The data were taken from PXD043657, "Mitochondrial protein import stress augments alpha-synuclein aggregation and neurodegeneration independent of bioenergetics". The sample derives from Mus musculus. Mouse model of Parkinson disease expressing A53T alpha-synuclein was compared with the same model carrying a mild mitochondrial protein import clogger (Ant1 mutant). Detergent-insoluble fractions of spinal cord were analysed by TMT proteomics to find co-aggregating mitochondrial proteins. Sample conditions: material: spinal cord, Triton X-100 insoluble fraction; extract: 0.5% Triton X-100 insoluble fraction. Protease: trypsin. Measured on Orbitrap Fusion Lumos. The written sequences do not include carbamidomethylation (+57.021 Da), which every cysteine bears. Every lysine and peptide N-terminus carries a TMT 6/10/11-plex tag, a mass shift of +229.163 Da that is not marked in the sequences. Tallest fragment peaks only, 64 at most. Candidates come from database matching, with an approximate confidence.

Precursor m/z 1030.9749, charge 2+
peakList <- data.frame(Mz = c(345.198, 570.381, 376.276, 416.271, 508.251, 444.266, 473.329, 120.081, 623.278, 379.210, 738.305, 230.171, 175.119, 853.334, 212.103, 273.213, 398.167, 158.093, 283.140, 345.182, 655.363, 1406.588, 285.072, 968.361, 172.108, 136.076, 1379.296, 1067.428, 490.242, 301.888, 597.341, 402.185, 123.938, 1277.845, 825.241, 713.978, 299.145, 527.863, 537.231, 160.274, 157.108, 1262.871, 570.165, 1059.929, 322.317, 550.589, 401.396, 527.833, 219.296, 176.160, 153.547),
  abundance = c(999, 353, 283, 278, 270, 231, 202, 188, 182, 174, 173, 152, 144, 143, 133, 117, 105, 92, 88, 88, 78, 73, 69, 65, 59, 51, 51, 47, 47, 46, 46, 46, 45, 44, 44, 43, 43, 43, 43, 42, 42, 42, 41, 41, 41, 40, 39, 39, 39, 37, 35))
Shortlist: {"DVPNPNQVDDDDEGFR": "99%"}
Modifications: only the fixed ones
Elemental formula: C83[13C]4H130N23[15N]O34
Calculated mass: 2059.9286 Da
Share of listed intensity explained: 60%
Backbone bonds with an ion: 11 of 15
Protein: Nuclear cap-binding protein subunit 1 (Ncbp1, Q3UYV9)
Location: 523-538
Order not shown by the fragments: P3-N4, P5-Q7, G14-F15
What each peak is: y(1) (175.119); y(3) (379.210); y(4) (508.251); y(5) (623.278); y(6) (738.305); y(7) (853.334); y(8) (968.361); y(9) (1067.428); y(12) (1406.588); b(1) (345.198); b(2) (444.266); b(4) (655.363); y(1)-18 (157.108); y(1)-17 (158.093); y(4)-18 (490.242); a(2) (416.271); int PN (212.103); F immonium (120.081); whole tag (230.171)